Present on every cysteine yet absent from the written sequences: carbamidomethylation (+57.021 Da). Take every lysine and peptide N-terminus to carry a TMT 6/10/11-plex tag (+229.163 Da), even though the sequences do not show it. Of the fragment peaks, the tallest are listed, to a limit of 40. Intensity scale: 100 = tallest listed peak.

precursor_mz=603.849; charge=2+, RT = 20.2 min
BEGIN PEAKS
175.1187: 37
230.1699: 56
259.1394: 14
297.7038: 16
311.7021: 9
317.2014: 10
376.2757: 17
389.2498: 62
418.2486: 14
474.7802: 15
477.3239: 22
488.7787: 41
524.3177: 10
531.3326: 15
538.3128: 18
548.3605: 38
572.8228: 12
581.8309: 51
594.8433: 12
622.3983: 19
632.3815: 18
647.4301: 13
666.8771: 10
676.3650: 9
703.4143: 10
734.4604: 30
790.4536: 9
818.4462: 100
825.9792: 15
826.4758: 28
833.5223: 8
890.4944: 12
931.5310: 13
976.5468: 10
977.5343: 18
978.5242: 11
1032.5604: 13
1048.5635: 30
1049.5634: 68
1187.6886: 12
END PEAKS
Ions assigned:
y1: 175.1187
y3: 389.2498
y6: 676.3650
y8: 890.4944
b1: 317.2014
b2: 418.2486
b3: 531.3326
b4: 632.3815
b5: 703.4143
b6: 818.4462
b7: 931.5310
y2-NH3: 259.1394
a6: 790.4536
parent-H2O^2+: 594.8433
whole tag: 230.1699
Plausible peptides:
1. STITADLTR	99%
Modified residues: only the fixed ones | Calculated mass: 1205.6819 Da | Matched intensity: 42% | Bonds covered: 8 of 8 | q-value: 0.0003 | Precursor neutral mass: 1205.683 Da | Residues the ladder does not order: none

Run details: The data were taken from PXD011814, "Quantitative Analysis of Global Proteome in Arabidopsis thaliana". Organism: Arabidopsis thaliana. Experimental condition: material: seedling. The digestion used trypsin. The instrument was Q Exactive, and the fragmentation method was HCD.